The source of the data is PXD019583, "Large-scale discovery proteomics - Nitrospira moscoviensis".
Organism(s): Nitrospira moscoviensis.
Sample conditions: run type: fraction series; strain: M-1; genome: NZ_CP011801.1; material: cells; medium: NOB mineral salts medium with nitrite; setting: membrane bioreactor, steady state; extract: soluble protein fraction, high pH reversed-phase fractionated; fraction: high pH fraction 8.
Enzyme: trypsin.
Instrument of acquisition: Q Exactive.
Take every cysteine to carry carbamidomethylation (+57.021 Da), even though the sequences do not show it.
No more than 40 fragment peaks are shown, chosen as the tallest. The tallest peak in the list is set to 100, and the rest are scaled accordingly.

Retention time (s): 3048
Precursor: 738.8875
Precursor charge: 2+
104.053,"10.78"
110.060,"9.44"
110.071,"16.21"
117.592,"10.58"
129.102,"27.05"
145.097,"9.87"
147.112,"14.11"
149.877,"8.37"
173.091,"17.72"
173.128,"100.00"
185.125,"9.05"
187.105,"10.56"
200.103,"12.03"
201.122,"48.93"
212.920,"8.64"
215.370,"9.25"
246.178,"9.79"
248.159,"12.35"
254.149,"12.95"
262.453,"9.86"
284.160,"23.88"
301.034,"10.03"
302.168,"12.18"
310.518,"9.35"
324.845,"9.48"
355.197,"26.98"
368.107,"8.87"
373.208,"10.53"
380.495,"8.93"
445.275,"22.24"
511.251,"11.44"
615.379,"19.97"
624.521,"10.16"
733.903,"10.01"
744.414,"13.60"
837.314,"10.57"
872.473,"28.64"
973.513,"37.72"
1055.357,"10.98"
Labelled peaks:
- immonium M, 104.053
- y1-H2O, 129.102
- TA-CO internal, 145.097
- y1, 147.112
- TA internal, 173.091
- a2, 173.128
- LA internal, 185.125
- AQ internal, 200.103
- b2, 201.122
- y2, 246.178
- b3-H2O, 284.160
- b3, 302.168
- b4-H2O, 355.197
- b4, 373.208
- y4, 445.275
- y6, 615.379
- y7, 744.414
- y9, 872.473
- y10, 973.513
Top candidate: TVTAMTGAEGLAQVK - 99%
Modifications: none
Chemical formula: C62H109N17O22S
Bond coverage: 10 of 14
Source protein: DNA-binding response regulator in two-component regulatory system with PhoR (Or CreC) (phoB, A0A0K2G852)
Observed mass: 1475.760 Da
Residues whose order the peaks leave open: T1-V2, G7-A8, G10-L11, A12-Q13